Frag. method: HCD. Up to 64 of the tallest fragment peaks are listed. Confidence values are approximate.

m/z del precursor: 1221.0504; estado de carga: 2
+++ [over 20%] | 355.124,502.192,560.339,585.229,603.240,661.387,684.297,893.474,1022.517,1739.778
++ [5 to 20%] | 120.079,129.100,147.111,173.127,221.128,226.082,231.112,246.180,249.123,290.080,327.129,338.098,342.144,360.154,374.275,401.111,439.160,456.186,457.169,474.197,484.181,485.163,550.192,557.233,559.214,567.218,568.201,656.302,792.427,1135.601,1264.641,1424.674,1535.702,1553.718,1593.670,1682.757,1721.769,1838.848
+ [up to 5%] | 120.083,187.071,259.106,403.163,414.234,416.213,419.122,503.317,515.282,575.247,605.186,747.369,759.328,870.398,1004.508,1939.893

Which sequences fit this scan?
  [Gln->pyro-Glu]-QNEFTVGEEC[Carbamidomethyl]ELETMTGEKVK: firm

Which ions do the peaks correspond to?
120.08,Imm-F
129.10,y1-18
147.11,y1
187.07,int. GE
221.13,int. FT-28
226.08,b2
231.11,int. FT-18
246.18,y2
249.12,int. FT
290.08,int. EC[Carbamidomethyl]
327.13,a3
338.10,b3-17
355.12,b3
374.28,y3
401.11,int. EEC[Carbamidomethyl]-18
403.16,int. C[Carbamidomethyl]EL
414.23,int. GEKV
416.21,int. TGEK
419.12,int. EEC[Carbamidomethyl]
474.20,a4
484.18,b4-18
485.16,b4-17
502.19,b4
503.32,y4
560.34,y5
575.25,a5
585.23,b5-18
603.24,b5
661.39,y6
684.30,b6-18
759.33,b7
792.43,y7
870.40,y15(2+)
893.47,y8
1004.51,y9-18
1022.52,y9
1135.60,y10
1264.64,y11
1424.67,y12
1535.70,y13-18
1553.72,y13
1682.76,y14
1721.77,y15-18
1739.78,y15
1838.85,y16
1939.89,y17

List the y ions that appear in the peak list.
y1, y2, y3, y4, y5, y6, y7, y8, y9, y10, y11, y12, y13, y14, y15, y16 and y17.